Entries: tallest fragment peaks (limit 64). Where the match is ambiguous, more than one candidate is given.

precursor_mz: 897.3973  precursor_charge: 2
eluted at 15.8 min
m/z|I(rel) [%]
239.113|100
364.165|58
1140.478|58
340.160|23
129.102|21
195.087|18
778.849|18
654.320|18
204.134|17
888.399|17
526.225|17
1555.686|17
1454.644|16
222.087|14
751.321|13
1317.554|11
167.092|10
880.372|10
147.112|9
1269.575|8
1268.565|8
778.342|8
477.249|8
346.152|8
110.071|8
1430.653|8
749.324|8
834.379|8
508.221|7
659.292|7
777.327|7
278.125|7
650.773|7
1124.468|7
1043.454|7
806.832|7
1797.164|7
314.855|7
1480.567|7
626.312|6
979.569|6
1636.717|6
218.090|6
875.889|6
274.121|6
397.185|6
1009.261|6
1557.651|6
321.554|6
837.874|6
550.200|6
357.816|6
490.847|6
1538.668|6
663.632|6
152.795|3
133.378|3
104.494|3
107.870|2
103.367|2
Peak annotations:
147.112 → y1
204.134 → y2
364.165 → y3
477.249 → y4
751.321 → y6
880.372 → y7
1140.478 → y9
1268.565 → y10
1454.644 → y12
1555.686 → y13
778.342 → y13²⁺
239.113 → b2
340.160 → b3
397.185 → b4
526.225 → b5
654.320 → b6
1317.554 → b11
1430.653 → b12
129.102 → y1-H2O
346.152 → y3-H2O
1538.668 → y13-NH3
837.874 → y14-H2O²⁺
508.221 → b5-H2O
650.773 → b11-NH3²⁺
888.399 → precursor-H2O²⁺
274.121 → IC[Carbamidomethyl] internal
550.200 → PYEC[Carbamidomethyl] internal
777.327 → PYEC[Carbamidomethyl]NI internal
110.071 → immonium H
1269.575 → y10+i
Sequence: THTGEKPYEC[Carbamidomethyl]NIC[Carbamidomethyl]GK (confident, 99%)
Mods: carbamidomethylation on C10 and carbamidomethylation on C13 | Elemental formula: C74H116N22O26S2 | Calculated mass: 1792.7873 Da | Precursor mass error: -4.0 ppm | Neutral mass: 1792.780 Da

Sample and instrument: Recorded for this sample: run type: standard. Fragmentation = HCD. The peptides are synthetic standards.